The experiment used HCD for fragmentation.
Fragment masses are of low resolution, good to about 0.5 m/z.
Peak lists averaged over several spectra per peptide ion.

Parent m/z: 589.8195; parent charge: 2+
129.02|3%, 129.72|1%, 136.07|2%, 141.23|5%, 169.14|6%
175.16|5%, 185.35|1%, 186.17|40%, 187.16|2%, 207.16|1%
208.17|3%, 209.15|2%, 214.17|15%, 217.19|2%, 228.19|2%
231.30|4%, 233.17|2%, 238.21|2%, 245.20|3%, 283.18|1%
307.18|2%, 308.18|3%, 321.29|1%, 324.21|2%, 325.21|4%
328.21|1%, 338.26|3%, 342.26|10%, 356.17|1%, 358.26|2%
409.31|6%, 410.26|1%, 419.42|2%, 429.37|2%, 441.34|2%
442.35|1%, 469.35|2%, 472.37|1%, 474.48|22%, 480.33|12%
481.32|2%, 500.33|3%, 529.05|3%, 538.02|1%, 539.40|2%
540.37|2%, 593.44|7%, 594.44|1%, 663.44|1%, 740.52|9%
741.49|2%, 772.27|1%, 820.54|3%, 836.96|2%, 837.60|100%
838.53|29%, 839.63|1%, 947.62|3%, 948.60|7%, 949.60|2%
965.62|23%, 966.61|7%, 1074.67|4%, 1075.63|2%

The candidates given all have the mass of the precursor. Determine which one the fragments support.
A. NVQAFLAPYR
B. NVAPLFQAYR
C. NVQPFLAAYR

Answer C: NVQPFLAAYR.

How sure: very high
Peak assignments: Imm-Y (136.07) | y1+ (175.16) | a2+ (186.17) | b2+ (214.17) | b3-NH3+ (325.21) | y2+ (338.26) | b3+ (342.26) | y3+ (409.31) | y3+ iso1 (410.26) | y7++ (419.42) | y4+ (480.33) | y4+ iso1 (481.32) | y5+ (593.44) | y5+ iso1 (594.44) | y6+ (740.52) | y6+ iso1 (741.49) | y7-NH3+ (820.54) | y7+ (837.60) | y7+ iso1 (838.53) | y8-H2O+ (947.62) | y8-NH3+ (948.60) | y8-NH3+ iso1 (949.60) | y8+ (965.62) | y8+ iso1 (966.61)